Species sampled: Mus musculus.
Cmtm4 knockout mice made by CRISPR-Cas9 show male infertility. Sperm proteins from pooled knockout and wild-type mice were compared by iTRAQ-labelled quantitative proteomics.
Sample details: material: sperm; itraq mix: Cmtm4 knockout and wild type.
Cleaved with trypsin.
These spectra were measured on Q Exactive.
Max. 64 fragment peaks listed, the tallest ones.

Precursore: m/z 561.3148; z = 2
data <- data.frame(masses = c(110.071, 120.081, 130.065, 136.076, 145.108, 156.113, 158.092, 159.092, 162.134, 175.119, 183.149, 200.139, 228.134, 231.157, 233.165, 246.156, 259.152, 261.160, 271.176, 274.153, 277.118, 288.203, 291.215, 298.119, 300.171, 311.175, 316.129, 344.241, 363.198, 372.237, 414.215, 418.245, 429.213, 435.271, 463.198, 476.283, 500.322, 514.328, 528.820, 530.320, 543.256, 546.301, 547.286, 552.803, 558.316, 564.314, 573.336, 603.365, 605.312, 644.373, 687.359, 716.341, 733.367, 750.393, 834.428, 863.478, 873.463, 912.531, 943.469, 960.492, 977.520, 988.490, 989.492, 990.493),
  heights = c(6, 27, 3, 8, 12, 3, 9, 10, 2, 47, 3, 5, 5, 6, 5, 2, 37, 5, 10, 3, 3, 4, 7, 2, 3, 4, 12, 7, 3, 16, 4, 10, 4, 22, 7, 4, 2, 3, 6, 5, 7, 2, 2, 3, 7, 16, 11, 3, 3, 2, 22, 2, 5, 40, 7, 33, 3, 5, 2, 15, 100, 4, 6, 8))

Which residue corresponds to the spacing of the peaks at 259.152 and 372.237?
Delta = 113.085; match: leucine or isoleucine (L/I) (residue mass 113.084).

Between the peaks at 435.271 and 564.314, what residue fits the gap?
Delta = 129.043; match: glutamate (E) (residue mass 129.043).

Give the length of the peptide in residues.
Residue count: 7.

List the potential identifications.
  [+144.1021]-NIWEFLR | 0.99

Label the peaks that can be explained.
y1 at 175.119, y2 at 288.203, y3 at 435.271, y4 at 564.314, y5 at 750.393, y6 at 863.478, b1 at 259.152, b2 at 372.237, b3 at 558.316, b4 at 687.359, b5 at 834.428, y1-NH3 at 158.092, y2-NH3 at 271.176, y3-NH3 at 418.245, y4-H2O at 546.301, y4-NH3 at 547.286, y5-NH3 at 733.367, a1 at 231.157, a2 at 344.241, a3 at 530.320, precursor-NH3^2 at 552.803, int. FL-CO at 233.165, int. FL at 261.160, int. EF at 277.118, int. WE-H2O at 298.119, int. IW at 300.171, int. WE at 316.129, int. IWE at 429.213, int. WEF at 463.198, imm F at 120.081, imm W at 159.092, intact tag at 145.108

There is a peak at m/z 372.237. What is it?
Peak m/z 372.237 -> b2: the first 2 residues (NI), charge 1+.